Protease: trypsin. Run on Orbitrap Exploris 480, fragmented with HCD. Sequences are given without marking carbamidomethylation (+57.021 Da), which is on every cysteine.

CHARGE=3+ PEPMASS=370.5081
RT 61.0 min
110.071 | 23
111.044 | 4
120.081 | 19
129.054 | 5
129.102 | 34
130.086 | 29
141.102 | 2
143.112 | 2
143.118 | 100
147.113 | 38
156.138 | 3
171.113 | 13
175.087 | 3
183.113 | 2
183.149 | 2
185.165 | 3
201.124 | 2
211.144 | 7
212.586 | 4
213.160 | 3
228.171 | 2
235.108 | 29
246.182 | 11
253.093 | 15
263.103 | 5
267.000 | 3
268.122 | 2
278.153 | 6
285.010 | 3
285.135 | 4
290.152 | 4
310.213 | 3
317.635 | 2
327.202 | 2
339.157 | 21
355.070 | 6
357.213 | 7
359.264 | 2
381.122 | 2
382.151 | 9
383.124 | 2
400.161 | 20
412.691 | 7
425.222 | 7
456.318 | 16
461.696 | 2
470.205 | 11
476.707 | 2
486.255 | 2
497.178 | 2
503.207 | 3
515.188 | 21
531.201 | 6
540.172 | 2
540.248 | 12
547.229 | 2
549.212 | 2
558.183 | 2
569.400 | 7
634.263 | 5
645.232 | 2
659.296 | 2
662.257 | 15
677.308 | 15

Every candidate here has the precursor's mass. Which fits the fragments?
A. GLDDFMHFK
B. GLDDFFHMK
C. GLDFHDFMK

Chosen: C (GLDFHDFMK). b and y ions with a match: 4 for A, 5 for B and 9 for C.

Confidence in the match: 99%
Fragment ions: immonium H at 110.07, immonium F at 120.08, y1-H2O at 129.10, y1-NH3 at 130.09, a2 at 143.12, y1 at 147.11, b2 at 171.11, internal-DF-CO at 235.11, internal-HD at 253.09, internal-DF at 263.10, y2 at 278.15, internal-FH at 285.14, y5 2+ at 339.16, internal-DFH at 400.16, y6 2+ at 412.69, y3 at 425.22, y7-NH3 2+ at 461.70, y7 2+ at 470.21, internal-DFHD at 515.19, internal-HDFM at 531.20, y4 at 540.25, internal-FHDF at 547.23, y5-H2O at 659.30, y5 at 677.31